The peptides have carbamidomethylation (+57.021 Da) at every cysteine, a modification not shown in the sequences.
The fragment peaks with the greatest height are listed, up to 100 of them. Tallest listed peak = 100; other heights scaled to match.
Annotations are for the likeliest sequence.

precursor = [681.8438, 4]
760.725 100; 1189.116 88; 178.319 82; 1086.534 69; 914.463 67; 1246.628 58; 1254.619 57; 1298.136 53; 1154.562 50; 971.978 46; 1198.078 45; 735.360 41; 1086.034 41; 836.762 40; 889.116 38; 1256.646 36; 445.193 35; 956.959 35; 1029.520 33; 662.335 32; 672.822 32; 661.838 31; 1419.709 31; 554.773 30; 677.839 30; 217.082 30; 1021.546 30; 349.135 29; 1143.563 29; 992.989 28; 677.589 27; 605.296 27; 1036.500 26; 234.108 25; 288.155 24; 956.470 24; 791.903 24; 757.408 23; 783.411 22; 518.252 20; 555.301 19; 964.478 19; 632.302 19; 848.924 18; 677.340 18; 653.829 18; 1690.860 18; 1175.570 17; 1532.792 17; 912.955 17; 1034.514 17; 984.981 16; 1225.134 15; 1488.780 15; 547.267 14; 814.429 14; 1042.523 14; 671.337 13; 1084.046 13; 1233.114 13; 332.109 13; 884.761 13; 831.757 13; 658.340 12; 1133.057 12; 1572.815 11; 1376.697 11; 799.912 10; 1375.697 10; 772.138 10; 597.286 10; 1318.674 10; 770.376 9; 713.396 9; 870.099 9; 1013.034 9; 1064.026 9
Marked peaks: y(21)^3 760.73, z(22)^2 1189.12, c(20)^2 13C 1086.53, y(8) 914.46, z(23)^2 1246.63, c(24)^2 1298.14, c(21)^2 1154.56, c(18)^2 971.98, c(22)^2 1198.08, z(13)^2 735.36, c(20)^2 1086.03, y(23)^3 836.76, c(12) 1256.65, b(4) 445.19, c(10) 1029.52, y(18)^3 662.34, y(12)^2 661.84, c(13) 1419.71, y(10)^2 554.77, p-NH3^4 13C 677.84, b(2) 217.08, c(3) 349.14, c(11) 1143.56, y(18)^2 992.99, p-NH3^4 677.59, y(11)^2 605.30, c(19)^2 1036.50, c(2) 234.11, int(SLS) 288.16, z(17)^2 956.47, z(14)^2 791.90, c(7) 757.41, z(7) 783.41, z(9)^2 518.25, z(5) 555.30, y(17)^2 964.48, z(15)^2 848.92, p-H2O^4 677.34, z(12)^2 653.83, c(16) 1690.86, c(14) 1532.79, z(16)^2 912.96, z(19)^2 1034.51, z(18)^2 984.98, c(8) 814.43, y(19)^2 1042.52, z(20)^2 1084.05, b(3) 332.11, c(6) 658.34, y(14)^2 799.91, z(11)^2 597.29
Potential peptides:
#1 TDDLPVVGSQNLYLTGHDEVHSLSK, 0.99
Modified residues: none
Chemical formula: C118H186N32O42
Calculated monoisotopic mass: 2723.3402 Da
Error: +2.1 ppm
Bonds covered: 22 of 24
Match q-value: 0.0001
Precursor neutral mass: 2723.346 Da
Order not shown by the fragments: T1-D2, L23-S24

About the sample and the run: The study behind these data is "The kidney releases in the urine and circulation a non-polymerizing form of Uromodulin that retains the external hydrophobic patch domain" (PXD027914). Experimental condition: organism: Homo sapiens; method: Orbitrap Fusion Lumos, trypsin digest, EThcD. Cleaved with trypsin. The technique used to fragment the peptides was EThcD.